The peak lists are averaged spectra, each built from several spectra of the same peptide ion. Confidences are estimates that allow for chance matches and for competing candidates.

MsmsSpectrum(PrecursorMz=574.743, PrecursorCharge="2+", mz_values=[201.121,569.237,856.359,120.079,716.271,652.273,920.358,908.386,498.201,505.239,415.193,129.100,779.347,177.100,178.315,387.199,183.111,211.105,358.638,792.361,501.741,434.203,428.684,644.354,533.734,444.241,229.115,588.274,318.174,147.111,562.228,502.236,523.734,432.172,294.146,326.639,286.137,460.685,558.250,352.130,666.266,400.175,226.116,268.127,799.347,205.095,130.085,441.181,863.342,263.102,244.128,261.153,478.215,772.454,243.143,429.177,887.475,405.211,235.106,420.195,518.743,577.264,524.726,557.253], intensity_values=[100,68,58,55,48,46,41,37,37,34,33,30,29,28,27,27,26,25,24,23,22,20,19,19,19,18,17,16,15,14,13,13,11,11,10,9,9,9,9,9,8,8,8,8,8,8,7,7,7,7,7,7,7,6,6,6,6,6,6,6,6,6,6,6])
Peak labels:
120.079,immonium F
129.100,y1-H2O
130.085,y1-NH3
147.111,y1
177.100,internal GF-CO
201.121,a2
205.095,internal GF
211.105,b2-H2O
229.115,b2
268.127,b3-H2O
286.137,b3
294.146,y2
326.639,y6-CH4SO 2+
352.130,internal GFM[+15.9949]
358.638,y6 2+
400.175,y7-CH4SO 2+
415.193,b4-H2O
428.684,y8-CH4SO 2+
432.172,y7 2+
434.203,y4-CH4SO
441.181,y3
460.685,y8 2+
498.201,y4
505.239,y5-CH4SO
562.228,b5-H2O
569.237,y5
652.273,y6-CH4SO
716.271,y6
799.347,y7-CH4SO
856.359,y8-CH4SO
863.342,y7
920.358,y8
Matches: {"EVGFM[+15.9949]AGM[+15.9949]M[+15.9949]K": "99%"}
Chemical formula: C47H77N11O16S3
Share of listed intensity explained: 66%
Backbone bonds with an ion: 8 of 9
From protein: NADP-specific glutamate dehydrogenase (gdhA, P00370)
Residues whose order the peaks leave open: E1-V2

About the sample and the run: The sample comes from Escherichia coli. The data were collected using HCD fragmentation.